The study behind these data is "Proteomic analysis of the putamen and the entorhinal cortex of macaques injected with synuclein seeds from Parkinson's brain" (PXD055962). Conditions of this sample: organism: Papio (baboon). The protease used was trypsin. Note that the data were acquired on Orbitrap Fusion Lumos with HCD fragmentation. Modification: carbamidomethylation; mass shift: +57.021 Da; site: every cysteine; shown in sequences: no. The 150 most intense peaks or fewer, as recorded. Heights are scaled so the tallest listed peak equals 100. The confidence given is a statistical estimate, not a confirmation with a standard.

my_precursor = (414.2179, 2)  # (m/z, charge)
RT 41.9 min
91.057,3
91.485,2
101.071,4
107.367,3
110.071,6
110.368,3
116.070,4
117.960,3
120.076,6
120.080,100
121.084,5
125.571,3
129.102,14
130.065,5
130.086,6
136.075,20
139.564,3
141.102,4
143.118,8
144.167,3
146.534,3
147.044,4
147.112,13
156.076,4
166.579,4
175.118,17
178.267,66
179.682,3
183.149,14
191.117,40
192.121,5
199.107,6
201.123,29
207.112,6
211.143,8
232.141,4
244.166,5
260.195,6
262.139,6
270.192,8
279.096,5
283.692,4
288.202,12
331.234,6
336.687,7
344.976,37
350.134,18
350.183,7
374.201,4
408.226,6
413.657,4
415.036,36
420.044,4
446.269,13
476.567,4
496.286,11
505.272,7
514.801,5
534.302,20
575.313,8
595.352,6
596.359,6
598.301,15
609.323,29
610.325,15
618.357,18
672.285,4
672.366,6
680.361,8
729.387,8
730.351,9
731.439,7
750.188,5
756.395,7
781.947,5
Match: AFYDAIK
ID confidence: 99%
Other possibilities: none in contention
Molecular formula: C40H58N8O11 | Error: -1.5 ppm | Backbone bonds with an ion: 6 of 6 | From protein: Gamma-aminobutyric acid type B receptor subunit 2 (GABBR2, A0A096P125) | Order not fixed by the main ion series: none
Assignments:
- F immonium, 120.080
- F immonium M+1, 121.084
- y1-18, 129.102
- y1-17, 130.086
- Y immonium, 136.075
- y1, 147.112
- a2, 191.117
- a2 M+1, 192.121
- y2, 260.195
- y3, 331.234
- int YDA, 350.134
- y4, 446.269
- y5, 609.323
- y5 M+1, 610.325
- y6, 756.395